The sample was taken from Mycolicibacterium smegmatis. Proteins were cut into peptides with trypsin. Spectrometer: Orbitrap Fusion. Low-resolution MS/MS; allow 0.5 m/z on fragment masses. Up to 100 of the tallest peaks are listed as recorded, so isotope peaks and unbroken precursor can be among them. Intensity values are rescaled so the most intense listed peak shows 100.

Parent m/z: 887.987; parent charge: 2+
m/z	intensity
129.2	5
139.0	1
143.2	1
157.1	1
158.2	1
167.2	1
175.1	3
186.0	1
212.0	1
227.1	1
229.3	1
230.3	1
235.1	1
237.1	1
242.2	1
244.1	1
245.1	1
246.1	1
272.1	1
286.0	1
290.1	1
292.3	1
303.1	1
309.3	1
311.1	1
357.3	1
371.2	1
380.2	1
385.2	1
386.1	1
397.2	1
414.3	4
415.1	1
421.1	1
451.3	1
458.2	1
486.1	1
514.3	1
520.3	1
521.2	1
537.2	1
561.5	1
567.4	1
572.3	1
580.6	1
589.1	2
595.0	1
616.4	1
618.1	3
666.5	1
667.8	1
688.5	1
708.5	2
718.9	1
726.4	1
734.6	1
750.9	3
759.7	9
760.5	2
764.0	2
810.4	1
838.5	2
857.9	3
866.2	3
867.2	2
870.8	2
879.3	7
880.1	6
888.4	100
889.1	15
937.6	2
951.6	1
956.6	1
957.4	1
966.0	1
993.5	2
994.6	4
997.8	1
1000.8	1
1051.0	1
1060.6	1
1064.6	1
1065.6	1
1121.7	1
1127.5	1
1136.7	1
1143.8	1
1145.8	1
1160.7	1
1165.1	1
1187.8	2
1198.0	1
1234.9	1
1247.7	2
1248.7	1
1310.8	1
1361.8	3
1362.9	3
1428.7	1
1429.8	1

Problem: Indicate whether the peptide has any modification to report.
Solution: Negative.

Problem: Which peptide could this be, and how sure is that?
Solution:
1. AADRPTVLLLHGGGQNR, very high, 99%

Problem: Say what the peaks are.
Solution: 143.2 [b2+], 157.1 [y1-H2O+], 175.1 [y1+], 230.3 [a3+], 272.1 [y2-NH3+], 397.2 [b4-NH3+], 414.3 [b4+], 415.1 [b4+ isotope], 514.3 [y5-NH3+], 708.5 [y7-NH3+], 759.7 [y14++], 838.5 [y8+], 879.3 [prec-H2O++], 937.6 [b9+], 951.6 [y9+], 1064.6 [y10+], 1065.6 [y10+ isotope], 1145.8 [y11-H2O+], 1187.8 [b11+], 1361.8 [y13+], 1362.9 [y13+ isotope]

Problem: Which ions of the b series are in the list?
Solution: b2, b4, b9 and b11.